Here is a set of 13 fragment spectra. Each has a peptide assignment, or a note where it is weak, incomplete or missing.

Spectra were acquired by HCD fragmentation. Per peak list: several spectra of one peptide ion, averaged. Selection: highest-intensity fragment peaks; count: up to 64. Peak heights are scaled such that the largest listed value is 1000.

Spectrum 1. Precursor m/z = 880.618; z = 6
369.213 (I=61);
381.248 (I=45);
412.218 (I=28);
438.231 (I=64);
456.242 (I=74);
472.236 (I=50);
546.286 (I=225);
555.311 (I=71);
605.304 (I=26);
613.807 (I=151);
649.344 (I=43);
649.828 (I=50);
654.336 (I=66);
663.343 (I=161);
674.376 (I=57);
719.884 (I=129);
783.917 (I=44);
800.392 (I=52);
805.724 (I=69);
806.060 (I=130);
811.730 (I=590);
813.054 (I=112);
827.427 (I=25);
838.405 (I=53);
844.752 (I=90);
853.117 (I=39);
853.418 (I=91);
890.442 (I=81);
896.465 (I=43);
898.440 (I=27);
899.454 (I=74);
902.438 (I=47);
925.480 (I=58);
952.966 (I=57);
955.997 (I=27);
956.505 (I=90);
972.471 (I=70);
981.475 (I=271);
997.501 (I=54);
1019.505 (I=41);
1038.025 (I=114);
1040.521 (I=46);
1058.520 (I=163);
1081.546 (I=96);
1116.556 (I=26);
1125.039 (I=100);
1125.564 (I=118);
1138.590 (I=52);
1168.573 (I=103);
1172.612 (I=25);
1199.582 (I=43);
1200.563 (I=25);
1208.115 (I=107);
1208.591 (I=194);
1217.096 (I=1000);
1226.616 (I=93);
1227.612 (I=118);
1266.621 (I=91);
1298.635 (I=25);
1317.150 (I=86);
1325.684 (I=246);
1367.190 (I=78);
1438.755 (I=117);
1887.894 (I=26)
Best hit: SGALTSGVHTFPAVLQSSGLYSLSSVVTVPSSSLGTQTYIC(cam)NVNHKPSNTK (confident, 99%)
Formula: C230H369N63O77S
Share of listed intensity explained: 78%
Labelled peaks:
mz,ion
381.248,internal-PAVL
412.218,b5-H2O+
472.236,internal-PSSSL
546.286,y5+
613.807,b13++
649.828,y11++
654.336,b14-H2O++
663.343,b14++
674.376,y6+
719.884,b15++
783.917,b16++
811.730,y22+++
827.427,b17++
838.405,y14++
844.752,y23+++
890.442,b19-H2O++
899.454,b19++
902.438,y15++
925.480,y8+
952.966,y16++
955.997,b20++
972.471,y17-H2O++
981.475,y17++
1038.025,y18++
1040.521,b11-H2O+
1058.520,b11+
1081.546,y19++
1116.556,y20-NH3++
1125.039,y20++
1138.590,y10+
1168.573,y21++
1172.612,b24-NH3++
1208.591,b13-H2O+
1217.096,y22++
1226.616,b13+
1227.612,b13+ isotope
1266.621,y23++
1298.635,y11+
1317.150,y24++
1325.684,b14+
1438.755,b15+
1887.894,y16-NH3+

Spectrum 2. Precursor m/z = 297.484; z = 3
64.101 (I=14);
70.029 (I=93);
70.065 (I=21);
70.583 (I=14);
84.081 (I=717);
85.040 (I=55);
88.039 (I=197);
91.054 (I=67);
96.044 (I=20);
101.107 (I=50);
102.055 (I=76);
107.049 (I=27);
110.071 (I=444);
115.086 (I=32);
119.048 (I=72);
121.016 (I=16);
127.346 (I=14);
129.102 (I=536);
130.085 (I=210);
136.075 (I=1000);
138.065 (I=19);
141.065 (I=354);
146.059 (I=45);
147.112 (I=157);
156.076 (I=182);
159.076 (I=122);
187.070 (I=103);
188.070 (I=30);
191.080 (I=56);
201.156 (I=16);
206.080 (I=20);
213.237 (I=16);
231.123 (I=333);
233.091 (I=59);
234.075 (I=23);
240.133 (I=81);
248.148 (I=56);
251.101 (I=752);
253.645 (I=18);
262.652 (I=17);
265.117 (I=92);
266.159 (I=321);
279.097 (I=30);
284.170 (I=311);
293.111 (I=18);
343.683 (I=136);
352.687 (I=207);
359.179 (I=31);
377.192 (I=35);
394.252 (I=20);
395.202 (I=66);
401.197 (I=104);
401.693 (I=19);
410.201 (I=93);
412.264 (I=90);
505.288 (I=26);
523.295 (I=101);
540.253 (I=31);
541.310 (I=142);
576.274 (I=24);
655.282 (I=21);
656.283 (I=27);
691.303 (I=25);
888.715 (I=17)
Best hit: ADYEKHK (confident, 99%)
Formula: C39H59N11O13
Share of listed intensity explained: 76%
Labelled peaks:
mz,ion
84.081,Imm-K-NH3
88.039,Imm-D
101.107,Imm-K
102.055,Imm-E
110.071,Imm-H
129.102,y1-H2O+
130.085,y1-NH3+
136.075,Imm-Y
147.112,y1+
159.076,a2+
187.070,b2+
188.070,b2+ isotope
251.101,internal-DY-CO
265.117,internal-YE-CO
266.159,y2-H2O+
279.097,internal-DY
284.170,y2+
293.111,internal-YE
343.683,y5-H2O++
352.687,y5++
377.192,internal-EKH-H2O
394.252,y3-H2O+
395.202,internal-EKH
401.197,y6-H2O++
401.693,y6-H2O++ isotope
410.201,y6++
412.264,y3+
523.295,y4-H2O+
541.310,y4+

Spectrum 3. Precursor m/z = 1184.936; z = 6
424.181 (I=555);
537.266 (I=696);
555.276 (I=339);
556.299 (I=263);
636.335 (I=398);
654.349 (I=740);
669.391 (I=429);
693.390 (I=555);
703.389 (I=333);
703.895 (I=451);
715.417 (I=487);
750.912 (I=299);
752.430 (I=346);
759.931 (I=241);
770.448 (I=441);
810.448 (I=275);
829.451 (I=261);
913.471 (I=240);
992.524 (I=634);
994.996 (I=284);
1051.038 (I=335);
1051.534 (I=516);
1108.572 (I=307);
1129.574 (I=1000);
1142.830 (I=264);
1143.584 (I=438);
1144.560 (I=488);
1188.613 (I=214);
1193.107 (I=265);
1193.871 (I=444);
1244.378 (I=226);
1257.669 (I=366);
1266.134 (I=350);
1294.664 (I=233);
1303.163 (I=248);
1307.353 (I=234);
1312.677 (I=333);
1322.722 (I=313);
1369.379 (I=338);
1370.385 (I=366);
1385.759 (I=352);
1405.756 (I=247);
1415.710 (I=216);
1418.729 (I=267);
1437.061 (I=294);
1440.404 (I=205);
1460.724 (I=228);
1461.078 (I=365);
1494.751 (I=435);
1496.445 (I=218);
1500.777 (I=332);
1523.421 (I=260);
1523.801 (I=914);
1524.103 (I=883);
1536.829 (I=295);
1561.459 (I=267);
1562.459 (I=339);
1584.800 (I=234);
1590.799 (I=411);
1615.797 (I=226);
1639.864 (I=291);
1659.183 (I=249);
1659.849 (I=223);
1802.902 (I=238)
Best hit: ESGPALVKPTQTLTLTC(cam)TFSGFSLSTAGM(ox)SVGWIRQPPGKALEWLADIWWDDKKHYNPSLKDR (possible, 45%) or ESGPALVKPTQTLTLTC(cam)TFSGFSLSTAGMSVGW(ox)IRQPPGKALEWLADIWWDDKKHYNPSLKDR (unlikely, 20%) or ESGPALVKPTQTLTLTC(cam)TFSGFSLSTAGMSVGWIRQPPGKALEW(ox)LADIWWDDKKHYNPSLKDR (unlikely, 15%)
Labelled peaks, taking the likeliest candidate:
mz,ion
424.181,b5-H2O+
537.266,b6-H2O+
555.276,b6+
556.299,y9-H2O++
636.335,b7-H2O+
654.349,b7+
693.390,y11++
703.389,b14-H2O++
703.895,b14-NH3++
715.417,y6+
750.912,y12++
759.931,b15-H2O++
810.448,b16-H2O++
829.451,y7+
992.524,y8+
1051.038,y16++
1051.534,y16++ isotope
1108.572,b11+
1129.574,y9+
1257.669,y10+
1312.677,b25++
1322.722,b13+
1385.759,y11+
1405.756,b14-H2O+
1418.729,b28-NH3++
1437.061,y36+++
1460.724,y37+++
1461.078,y37+++ isotope
1500.777,y12+
1523.421,y39+++
1536.829,b15+
1584.800,b31-H2O++
1615.797,y13+
1639.864,y27++

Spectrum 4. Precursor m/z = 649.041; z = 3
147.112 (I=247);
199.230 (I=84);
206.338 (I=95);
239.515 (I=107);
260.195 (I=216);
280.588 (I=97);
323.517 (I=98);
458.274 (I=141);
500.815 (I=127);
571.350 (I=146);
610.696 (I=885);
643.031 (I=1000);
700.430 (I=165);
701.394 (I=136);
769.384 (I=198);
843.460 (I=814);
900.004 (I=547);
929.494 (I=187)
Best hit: DRLTISKDTSKNQVVLK (probable, 90%)
Formula: C83H149N25O28
Share of listed intensity explained: 79%
Labelled peaks:
mz,ion
147.112,y1+
260.195,y2+
458.274,y8++
610.696,y16+++
643.031,precursor-H2O+++
700.430,y6+
843.460,b15++
900.004,b16++
929.494,b8+

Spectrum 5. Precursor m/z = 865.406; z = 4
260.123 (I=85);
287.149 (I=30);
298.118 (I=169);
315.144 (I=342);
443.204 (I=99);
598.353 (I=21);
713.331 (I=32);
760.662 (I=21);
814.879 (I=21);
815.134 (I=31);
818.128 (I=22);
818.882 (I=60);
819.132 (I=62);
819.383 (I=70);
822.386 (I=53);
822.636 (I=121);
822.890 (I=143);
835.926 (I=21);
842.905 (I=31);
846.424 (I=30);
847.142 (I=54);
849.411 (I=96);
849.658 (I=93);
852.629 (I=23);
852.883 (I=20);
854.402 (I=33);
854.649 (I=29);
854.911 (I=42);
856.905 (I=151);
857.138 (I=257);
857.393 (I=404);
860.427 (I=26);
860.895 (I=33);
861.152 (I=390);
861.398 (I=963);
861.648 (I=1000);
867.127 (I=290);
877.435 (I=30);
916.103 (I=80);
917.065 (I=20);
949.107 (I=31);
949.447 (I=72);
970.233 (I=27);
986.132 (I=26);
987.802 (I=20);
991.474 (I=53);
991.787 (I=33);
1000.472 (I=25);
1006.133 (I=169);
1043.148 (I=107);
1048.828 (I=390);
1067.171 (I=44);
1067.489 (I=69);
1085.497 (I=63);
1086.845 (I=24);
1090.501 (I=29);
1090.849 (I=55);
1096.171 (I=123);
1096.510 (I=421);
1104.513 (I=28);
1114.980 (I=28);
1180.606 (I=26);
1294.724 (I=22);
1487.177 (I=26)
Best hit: WQQGNVFSC(cam)SVM(ox)HEALHNHYTQKSLSLSPG (unlikely, 35%) or WQQGNVFSC(cam)SVMHEALHNH(ox)YTQKSLSLSPG (unlikely, 25%) or WQQGNVFSC(cam)SVMHEALH(ox)NHYTQKSLSLSPG (unlikely, 25%) or WQQGNVFSC(cam)SVMH(ox)EALHNHYTQKSLSLSPG (unlikely, 5%)
Labelled peaks, taking the likeliest candidate:
mz,ion
260.123,y3+
287.149,a2+
298.118,b2-NH3+
315.144,b2+
443.204,b3+
713.331,b6+
818.882,y29++++
819.132,y29++++ isotope
819.383,y29++++ 2nd isotope
849.411,precursor-CH4SO++++
849.658,precursor-CH4SO++++ isotope
860.427,b7+
860.895,precursor-H2O++++
861.152,precursor-NH3++++
861.398,precursor-NH3++++ isotope
861.648,precursor-NH3++++ 2nd isotope
916.103,y24+++
949.107,y25+++
949.447,y25+++ isotope
1000.472,b25+++
1006.133,y27+++
1048.828,y28+++
1067.171,b27+++
1067.489,b27+++ isotope
1096.171,b28+++
1096.510,b28+++ isotope
1180.606,y11+

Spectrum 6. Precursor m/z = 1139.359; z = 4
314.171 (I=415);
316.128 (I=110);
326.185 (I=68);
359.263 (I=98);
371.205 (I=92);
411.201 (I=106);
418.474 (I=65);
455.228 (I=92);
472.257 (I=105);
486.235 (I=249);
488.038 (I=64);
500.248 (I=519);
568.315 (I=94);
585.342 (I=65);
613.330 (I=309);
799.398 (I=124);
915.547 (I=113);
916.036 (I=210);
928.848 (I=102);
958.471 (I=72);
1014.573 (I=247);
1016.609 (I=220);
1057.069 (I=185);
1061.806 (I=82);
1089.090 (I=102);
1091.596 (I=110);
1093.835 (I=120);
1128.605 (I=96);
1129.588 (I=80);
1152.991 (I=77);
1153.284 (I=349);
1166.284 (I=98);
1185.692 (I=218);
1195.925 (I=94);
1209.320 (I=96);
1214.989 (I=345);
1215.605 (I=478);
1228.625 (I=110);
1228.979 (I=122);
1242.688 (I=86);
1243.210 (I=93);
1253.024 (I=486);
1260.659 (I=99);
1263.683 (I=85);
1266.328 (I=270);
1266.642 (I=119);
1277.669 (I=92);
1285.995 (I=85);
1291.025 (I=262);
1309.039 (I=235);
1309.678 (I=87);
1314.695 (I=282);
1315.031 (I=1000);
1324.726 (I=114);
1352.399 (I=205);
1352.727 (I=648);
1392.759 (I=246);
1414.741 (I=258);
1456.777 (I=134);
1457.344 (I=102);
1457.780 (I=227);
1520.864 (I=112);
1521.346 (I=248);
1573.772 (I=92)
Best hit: ALEWLADIWWDDKKHYNPSLKDRLTISKDTSKNQVVLK (probable, 90%)
Formula: C208H325N55O60
Share of listed intensity explained: 54%
Labelled peaks:
mz,ion
314.171,b3+
359.263,y3+
371.205,internal-WLA
472.257,a4+
486.235,internal-WLAD
500.248,b4+
585.342,a5+
613.330,b5+
799.398,b7+
915.547,y8+
928.848,y24+++
1016.609,y9+
1152.991,y29+++
1185.692,y21++
1214.989,y30+++
1242.688,y22++
1243.210,y22++ isotope
1266.642,b10-H2O+
1291.025,y32+++
1314.695,y33+++
1315.031,y33+++ isotope
1352.399,y34+++
1352.727,y34+++ isotope
1392.759,y24++
1456.777,y25++
1520.864,y26++
1521.346,y26++ isotope

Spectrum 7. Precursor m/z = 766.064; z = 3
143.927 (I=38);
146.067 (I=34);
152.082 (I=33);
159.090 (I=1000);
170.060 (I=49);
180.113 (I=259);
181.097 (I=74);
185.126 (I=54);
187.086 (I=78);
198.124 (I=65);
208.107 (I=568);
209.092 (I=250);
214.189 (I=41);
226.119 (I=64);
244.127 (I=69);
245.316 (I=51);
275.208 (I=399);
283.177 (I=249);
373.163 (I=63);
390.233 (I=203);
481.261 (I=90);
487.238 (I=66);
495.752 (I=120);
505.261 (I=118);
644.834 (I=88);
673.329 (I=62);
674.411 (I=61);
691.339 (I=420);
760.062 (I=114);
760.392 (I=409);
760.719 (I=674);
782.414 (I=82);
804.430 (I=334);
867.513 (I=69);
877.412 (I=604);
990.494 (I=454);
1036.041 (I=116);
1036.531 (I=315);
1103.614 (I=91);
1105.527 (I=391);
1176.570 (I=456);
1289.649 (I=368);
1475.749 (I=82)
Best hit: QPPGKALEWLADIWWDDKK (confident, 99%)
Formula: C109H158N26O29
Share of listed intensity explained: 84%
Labelled peaks:
mz,ion
159.090,Imm-W
185.126,internal-AL
198.124,a2+
208.107,b2-H2O+
209.092,b2-NH3+
226.119,b2+
244.127,y4-H2O++
275.208,y2+
283.177,internal-PGK
373.163,internal-WW
390.233,y3+
495.752,y7++
505.261,y4+
644.834,b12-H2O++
673.329,y5-H2O+
691.339,y5+
760.062,precursor-H2O+++
760.392,precursor-NH3+++
760.719,precursor-NH3+++ isotope
804.430,b8-NH3+
877.412,y6+
990.494,y7+
1036.041,y17++
1105.527,y8+
1176.570,y9+
1289.649,y10+
1475.749,y11+

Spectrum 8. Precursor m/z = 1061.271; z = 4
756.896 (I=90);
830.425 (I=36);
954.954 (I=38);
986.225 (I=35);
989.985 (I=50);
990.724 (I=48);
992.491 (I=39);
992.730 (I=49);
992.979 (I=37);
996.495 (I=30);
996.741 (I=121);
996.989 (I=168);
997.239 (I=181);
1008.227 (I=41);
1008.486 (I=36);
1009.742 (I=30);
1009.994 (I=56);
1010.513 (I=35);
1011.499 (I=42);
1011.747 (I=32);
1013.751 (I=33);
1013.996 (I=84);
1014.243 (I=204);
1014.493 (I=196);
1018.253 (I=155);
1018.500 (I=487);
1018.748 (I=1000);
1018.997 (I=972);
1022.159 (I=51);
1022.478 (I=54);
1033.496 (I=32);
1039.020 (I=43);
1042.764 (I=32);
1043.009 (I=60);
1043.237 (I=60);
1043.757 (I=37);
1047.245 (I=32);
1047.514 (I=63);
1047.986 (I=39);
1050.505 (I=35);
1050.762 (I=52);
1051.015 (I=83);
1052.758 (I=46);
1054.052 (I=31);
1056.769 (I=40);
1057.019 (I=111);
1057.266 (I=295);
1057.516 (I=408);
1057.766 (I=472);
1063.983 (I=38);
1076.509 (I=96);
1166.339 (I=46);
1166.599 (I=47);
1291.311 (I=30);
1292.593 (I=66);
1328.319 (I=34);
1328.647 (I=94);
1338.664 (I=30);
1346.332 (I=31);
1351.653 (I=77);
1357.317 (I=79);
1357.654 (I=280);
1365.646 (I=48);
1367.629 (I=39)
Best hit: LTVDKSRWQQGNVFSC(cam)SVMHEALHNHYTQKSLSLSPG (possible, 60%)
Labelled peaks:
mz,ion
756.896,b13++
830.425,b14++
1009.994,y18++
1056.769,precursor-H2O++++
1057.019,precursor-NH3++++
1057.266,precursor-NH3++++ isotope
1057.516,precursor-NH3++++ 2nd isotope
1057.766,precursor-NH3++++ 3rd isotope
1328.319,b34+++
1328.647,b23-H2O++
1357.317,b35+++
1357.654,b35+++ isotope
1365.646,y24++

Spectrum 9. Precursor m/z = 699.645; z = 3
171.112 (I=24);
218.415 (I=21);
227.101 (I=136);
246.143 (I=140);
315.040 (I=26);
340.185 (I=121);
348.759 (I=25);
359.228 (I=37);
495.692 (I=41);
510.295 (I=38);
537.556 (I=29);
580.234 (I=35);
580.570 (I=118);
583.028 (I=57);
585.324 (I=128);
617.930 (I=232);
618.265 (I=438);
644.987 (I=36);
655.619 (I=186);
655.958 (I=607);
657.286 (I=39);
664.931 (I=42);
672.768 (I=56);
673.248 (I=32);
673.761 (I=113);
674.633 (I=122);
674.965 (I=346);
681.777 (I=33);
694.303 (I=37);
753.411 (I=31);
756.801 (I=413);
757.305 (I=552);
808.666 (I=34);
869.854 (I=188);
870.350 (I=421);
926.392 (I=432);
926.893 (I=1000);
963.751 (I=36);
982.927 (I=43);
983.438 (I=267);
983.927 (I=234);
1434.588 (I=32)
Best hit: SC(cam)DKTHTC(cam)PPC(cam)PAPELLGG (probable, 90%)
Formula: C86H137N25O30S3
Share of listed intensity explained: 32%
Labelled peaks:
mz,ion
246.143,y3+
340.185,internal-PEL
359.228,y4+
495.692,b8++
510.295,internal-PELLG
585.324,y6+
672.768,b11++
753.411,y8+
756.801,b13++
757.305,b13++ isotope
869.854,b15++
926.392,b16++
982.927,b17++

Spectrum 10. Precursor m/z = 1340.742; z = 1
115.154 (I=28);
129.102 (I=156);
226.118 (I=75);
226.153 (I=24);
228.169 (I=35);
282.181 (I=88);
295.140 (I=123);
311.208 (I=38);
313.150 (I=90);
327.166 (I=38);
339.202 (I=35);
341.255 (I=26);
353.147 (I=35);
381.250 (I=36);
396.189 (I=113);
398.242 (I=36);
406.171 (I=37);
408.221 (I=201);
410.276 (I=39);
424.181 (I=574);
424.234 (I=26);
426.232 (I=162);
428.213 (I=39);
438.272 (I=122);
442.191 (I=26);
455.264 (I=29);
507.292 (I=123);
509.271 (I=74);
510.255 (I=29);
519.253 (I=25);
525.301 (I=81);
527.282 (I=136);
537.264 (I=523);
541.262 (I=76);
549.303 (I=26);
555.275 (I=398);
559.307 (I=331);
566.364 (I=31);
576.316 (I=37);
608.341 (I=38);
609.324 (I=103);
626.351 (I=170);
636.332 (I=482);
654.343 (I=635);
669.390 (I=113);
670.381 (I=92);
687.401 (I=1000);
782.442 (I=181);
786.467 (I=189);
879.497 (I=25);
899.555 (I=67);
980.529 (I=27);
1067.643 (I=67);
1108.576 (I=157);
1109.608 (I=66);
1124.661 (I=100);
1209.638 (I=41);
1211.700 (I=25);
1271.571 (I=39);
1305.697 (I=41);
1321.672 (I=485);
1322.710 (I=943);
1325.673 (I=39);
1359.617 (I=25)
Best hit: ESGPALVKPTQTL (confident, 99%)
Formula: C59H101N15O20
Share of listed intensity explained: 66%
Labelled peaks:
mz,ion
226.118,internal-GPA
226.153,internal-KP
228.169,internal-VK
282.181,internal-PAL
313.150,internal-SGPA
327.166,internal-PTQ
339.202,internal-GPAL
341.255,internal-LVK
381.250,internal-PALV
428.213,internal-PTQT
442.191,b5+
455.264,internal-KPTQ
527.282,a6+
537.264,b6-H2O+
555.275,b6+
559.307,y5+
626.351,a7+
636.332,b7-H2O+
654.343,b7+
669.390,y6-H2O+
670.381,y6-NH3+
687.401,y6+
782.442,b8+
786.467,y7+
879.497,b9+
899.555,y8+
980.529,b10+
1067.643,y10+
1124.661,y11+
1209.638,b12+
1211.700,y12+
1322.710,precursor-H2O+

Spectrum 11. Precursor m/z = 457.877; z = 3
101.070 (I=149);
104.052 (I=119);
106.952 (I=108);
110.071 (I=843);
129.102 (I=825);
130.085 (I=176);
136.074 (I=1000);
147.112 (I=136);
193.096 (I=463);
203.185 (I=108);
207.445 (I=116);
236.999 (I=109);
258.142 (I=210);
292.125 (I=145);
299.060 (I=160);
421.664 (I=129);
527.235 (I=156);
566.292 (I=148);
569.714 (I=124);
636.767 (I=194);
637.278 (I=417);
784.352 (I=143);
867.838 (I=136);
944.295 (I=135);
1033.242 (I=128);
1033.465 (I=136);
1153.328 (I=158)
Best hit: VGYM(ox)HW(ox)YQQK (possible, 50%) or VGYM(ox)H(ox)WYQQK (unlikely, 30%) or VGYMH(ox)W(ox)YQQK (unlikely, 10%)
Labelled peaks, taking the likeliest candidate:
mz,ion
101.070,Imm-Q
104.052,Imm-M
110.071,Imm-H
129.102,a2+
130.085,y1-NH3+
136.074,Imm-Y
147.112,y1+
258.142,y2-NH3+
292.125,internal-YQ
566.292,y4+
636.767,y9++
1033.465,b8-CH4SO+

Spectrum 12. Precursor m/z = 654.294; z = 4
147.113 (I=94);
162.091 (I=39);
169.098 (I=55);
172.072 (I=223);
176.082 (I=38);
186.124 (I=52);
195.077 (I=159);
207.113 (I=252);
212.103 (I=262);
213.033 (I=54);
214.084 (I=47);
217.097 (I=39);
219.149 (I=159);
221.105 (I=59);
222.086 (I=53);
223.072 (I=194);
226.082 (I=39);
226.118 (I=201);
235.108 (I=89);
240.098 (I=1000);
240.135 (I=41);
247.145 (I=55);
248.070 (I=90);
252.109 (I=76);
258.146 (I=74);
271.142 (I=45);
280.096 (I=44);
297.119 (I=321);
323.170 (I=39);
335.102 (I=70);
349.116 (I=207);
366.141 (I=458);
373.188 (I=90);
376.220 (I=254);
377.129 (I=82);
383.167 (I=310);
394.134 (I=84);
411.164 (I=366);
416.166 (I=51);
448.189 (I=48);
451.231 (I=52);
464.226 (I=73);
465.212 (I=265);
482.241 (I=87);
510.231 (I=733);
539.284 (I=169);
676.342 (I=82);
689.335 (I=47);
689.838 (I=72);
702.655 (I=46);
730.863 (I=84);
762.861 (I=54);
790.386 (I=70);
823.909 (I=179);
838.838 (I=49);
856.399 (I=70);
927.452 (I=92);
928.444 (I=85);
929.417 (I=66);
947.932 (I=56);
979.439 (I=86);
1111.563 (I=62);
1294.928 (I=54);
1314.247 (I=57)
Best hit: Q(pyro)QGNVFSC(cam)SVM(ox)HEALHNHYTQK (probable, 95%)
Formula: C111H164N34O36S2
Share of listed intensity explained: 72%
Labelled peaks:
mz,ion
147.113,y1+
172.072,internal-GN
207.113,internal-FS-CO
212.103,a2+
217.097,internal-FS-H2O
219.149,internal-VF-CO
222.086,b2-H2O+
223.072,b2-NH3+
226.118,y5+++
235.108,internal-FS
240.098,b2+
247.145,internal-VF
248.070,internal-SC(cam)
252.109,internal-HN
258.146,y2-NH3+
271.142,internal-GNV
280.096,b3-NH3+
297.119,b3+
335.102,internal-SC(cam)S
376.220,y3+
383.167,a4+
394.134,b4-NH3+
411.164,b4+
451.231,internal-HEAL
464.226,y7++
482.241,a5+
510.231,b5+
539.284,y4+
676.342,y5+
689.335,y11++
689.838,y11++ isotope
730.863,y12-CH4SO++
762.861,y12++
790.386,y6+
927.452,y7+
928.444,y7+ isotope
979.439,y16++
1111.563,y9+

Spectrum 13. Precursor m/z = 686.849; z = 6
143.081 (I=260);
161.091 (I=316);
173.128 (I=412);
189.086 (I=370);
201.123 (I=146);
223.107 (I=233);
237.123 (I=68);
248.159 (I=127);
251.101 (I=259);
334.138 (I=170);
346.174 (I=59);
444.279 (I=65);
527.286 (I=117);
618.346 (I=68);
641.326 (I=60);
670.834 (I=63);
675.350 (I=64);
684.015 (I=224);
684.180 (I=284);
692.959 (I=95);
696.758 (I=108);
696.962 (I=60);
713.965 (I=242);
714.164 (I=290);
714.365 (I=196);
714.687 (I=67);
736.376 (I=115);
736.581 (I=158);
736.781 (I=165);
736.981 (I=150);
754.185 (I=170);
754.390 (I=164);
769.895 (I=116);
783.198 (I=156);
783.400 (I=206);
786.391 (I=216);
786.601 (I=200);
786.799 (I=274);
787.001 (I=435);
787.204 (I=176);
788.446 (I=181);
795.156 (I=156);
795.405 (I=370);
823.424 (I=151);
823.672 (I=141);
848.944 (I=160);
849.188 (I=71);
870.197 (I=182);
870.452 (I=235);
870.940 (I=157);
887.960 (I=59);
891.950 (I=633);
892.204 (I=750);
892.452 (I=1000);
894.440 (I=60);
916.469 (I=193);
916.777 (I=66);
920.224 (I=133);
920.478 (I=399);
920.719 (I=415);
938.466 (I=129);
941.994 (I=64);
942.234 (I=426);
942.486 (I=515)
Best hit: STYSLSSTLTLSKADYEKHKVYAC(cam)EVTHQGLSSPVTK (probable, 90%)
Formula: C180H287N47O61S
Share of listed intensity explained: 17%
Labelled peaks:
mz,ion
161.091,a2+
189.086,b2+
248.159,y2+
334.138,b3-H2O+
444.279,y4+
527.286,y10++
618.346,y6+
684.015,precursor-NH3^6
684.180,precursor-NH3^6 isotope
714.365,y19+++
769.895,b15-NH3++
788.446,y8+
938.466,y17++